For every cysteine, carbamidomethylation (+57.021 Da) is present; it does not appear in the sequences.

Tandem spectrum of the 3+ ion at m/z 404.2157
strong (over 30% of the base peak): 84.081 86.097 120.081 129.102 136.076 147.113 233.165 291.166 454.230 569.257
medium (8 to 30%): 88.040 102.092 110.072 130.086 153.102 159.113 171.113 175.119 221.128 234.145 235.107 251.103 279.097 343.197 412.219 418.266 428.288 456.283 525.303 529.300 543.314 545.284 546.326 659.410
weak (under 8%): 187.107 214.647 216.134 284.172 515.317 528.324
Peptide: KVDISVDYGSK
ID confidence: 99%
Could also be: none close
Chemical formula: C53H87N13O19 | Matched intensity: 61% | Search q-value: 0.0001 | Protein match: La-related protein 1 (larp-1, D5MCN2) | Residues: 264-274 | Species: Caenorhabditis elegans | Neutral mass: 1209.625 Da
Interpreted peaks: 84.081 [immonium K-NH3], 86.097 [immonium L/I], 88.040 [immonium D], 129.102 [y1-H2O], 130.086 [y1-NH3], 136.076 [immonium Y], 147.113 [y1], 159.113 [internal SV-CO], 187.107 [internal SV], 216.134 [y2-H2O], 234.145 [y2], 251.103 [internal DY-CO], 279.097 [internal DY], 291.166 [y3], 343.197 [b3], 428.288 [a4], 454.230 [y4], 456.283 [b4], 515.317 [a5], 525.303 [b5-H2O], 543.314 [b5], 569.257 [y5]

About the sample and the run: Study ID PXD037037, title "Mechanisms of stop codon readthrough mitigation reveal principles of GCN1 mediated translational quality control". Species listed for the study: Caenorhabditis elegans and Homo sapiens. Digested with trypsin. The spectra come from Q Exactive HF, and fragmentation was by HCD.